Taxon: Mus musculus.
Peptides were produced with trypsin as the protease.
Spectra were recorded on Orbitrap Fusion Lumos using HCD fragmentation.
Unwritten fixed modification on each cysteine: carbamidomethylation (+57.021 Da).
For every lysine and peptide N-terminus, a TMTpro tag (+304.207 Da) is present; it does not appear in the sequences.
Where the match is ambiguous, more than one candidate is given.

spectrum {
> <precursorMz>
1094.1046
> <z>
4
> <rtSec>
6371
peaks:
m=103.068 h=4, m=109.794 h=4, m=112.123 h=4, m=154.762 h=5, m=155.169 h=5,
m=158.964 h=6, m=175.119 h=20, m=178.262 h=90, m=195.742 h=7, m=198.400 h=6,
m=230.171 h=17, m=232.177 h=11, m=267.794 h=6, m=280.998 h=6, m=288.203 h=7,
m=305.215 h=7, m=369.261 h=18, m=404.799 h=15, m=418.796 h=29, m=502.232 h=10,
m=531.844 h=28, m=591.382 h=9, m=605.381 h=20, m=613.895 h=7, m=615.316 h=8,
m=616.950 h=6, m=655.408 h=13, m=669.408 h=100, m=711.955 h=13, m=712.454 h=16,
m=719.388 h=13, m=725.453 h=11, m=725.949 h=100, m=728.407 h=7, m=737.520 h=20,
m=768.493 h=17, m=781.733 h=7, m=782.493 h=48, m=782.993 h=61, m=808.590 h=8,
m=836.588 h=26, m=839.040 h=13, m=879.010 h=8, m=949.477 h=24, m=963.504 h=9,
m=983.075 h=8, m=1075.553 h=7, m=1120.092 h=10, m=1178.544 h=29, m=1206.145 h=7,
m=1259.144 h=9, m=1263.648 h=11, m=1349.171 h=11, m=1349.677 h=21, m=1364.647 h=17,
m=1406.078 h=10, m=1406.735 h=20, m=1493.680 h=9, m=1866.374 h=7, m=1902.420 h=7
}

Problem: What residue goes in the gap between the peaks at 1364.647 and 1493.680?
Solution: Gap: 129.033 | Match: glutamate (E) | Residue mass: 129.043

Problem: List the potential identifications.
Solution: {"KVPEFQLLIGDDATAQLKESVGGDTEAMASALR": "very strong"}

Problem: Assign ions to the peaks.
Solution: 725.949: b7++, 669.408: b6++, 782.993: b8++ M+1, 782.493: b8++, 1178.544: y12, 418.796: b2++, 531.844: b4++, 836.588: b2, 949.477: y9, 1349.677: y24++ M+1, 737.520: b1, 175.119: y1, 605.381: b5++, 369.261: b1++, 1364.647: y14, 719.388: y7, 839.040: b9++, 1349.171: y24++, 502.232: PEFQ internal, 1493.680: y15, 963.504: y16++, 808.590: a2, 615.316: PEFQL internal, 1075.553: y18-NH3++, 288.203: y2, 305.215: whole tag

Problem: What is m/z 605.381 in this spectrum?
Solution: m/z 605.381 is labelled b5++, which refers to the first 5 residues (KVPEF), charge 2+.

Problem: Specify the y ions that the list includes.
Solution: y1, y2, y7, y9, y12, y14, y15, y16 and y24.

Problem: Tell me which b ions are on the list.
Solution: b1, b2, b4, b5, b6, b7, b8 and b9.